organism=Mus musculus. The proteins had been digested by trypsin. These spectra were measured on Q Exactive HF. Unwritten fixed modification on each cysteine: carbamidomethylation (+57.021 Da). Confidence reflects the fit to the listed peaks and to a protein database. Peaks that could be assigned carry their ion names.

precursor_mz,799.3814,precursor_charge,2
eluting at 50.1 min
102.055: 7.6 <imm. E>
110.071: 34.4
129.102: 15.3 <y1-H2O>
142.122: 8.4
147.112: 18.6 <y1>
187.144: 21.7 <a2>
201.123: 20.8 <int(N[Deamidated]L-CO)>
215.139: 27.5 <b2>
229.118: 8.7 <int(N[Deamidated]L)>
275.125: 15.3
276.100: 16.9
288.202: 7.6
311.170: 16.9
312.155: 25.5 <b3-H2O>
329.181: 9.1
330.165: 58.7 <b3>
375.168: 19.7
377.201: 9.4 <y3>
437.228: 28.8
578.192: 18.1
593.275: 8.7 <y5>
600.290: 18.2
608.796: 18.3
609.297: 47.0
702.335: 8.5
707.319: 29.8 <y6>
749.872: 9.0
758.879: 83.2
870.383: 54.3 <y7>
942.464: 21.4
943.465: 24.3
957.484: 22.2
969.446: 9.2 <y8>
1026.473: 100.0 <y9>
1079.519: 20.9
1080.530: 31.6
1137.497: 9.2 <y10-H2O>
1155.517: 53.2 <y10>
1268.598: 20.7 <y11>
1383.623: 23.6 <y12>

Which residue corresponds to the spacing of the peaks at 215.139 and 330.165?
The gap amounts to 115.026; the matching residue is asparagine (N) with deamidation at residue mass 115.027.

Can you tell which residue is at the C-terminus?
It is lysine (K).

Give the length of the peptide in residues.
14 residues.

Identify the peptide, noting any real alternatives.
LTN[Deamidated]LEGVYNSETEK (confidence 99%)

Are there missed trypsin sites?
Count: 0.

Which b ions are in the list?
b2 and b3.

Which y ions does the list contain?
y1, y3, y5, y6, y7, y8, y9, y10, y11 and y12.